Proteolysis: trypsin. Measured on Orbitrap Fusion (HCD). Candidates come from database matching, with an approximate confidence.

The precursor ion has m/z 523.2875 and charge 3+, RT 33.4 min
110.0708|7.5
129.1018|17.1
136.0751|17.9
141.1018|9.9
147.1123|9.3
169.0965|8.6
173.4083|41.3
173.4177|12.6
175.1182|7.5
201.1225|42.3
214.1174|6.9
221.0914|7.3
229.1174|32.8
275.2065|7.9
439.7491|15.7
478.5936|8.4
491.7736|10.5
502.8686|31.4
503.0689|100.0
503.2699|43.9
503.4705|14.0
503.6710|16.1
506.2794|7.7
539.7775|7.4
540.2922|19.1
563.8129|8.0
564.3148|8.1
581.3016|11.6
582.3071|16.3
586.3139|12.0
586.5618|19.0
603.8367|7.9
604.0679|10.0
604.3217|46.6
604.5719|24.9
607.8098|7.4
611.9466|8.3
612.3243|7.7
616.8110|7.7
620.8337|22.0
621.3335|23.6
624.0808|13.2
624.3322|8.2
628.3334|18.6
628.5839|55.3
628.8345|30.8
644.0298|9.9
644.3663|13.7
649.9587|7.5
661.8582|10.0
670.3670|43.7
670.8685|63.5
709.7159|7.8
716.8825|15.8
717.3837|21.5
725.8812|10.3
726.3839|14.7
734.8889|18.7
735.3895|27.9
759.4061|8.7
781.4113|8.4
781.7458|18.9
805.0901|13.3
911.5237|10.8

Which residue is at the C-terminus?
That is lysine (K).

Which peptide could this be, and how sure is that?
VEVNTNSGEIIHKK (99%)

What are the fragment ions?
110.0708	Imm-H
129.1018	y1-H2O
147.1123	y1
201.1225	a2
229.1174	b2
275.2065	y2
563.8129	y10(2+)
564.3148	y10(2+) isotope
612.3243	y11-NH3(2+)
620.8337	y11(2+)
621.3335	y11(2+) isotope
661.8582	y12-NH3(2+)
670.3670	y12(2+)
670.8685	y12(2+) isotope
725.8812	y13-H2O(2+)
726.3839	y13-H2O(2+) isotope
734.8889	y13(2+)
735.3895	y13(2+) isotope
911.5237	y8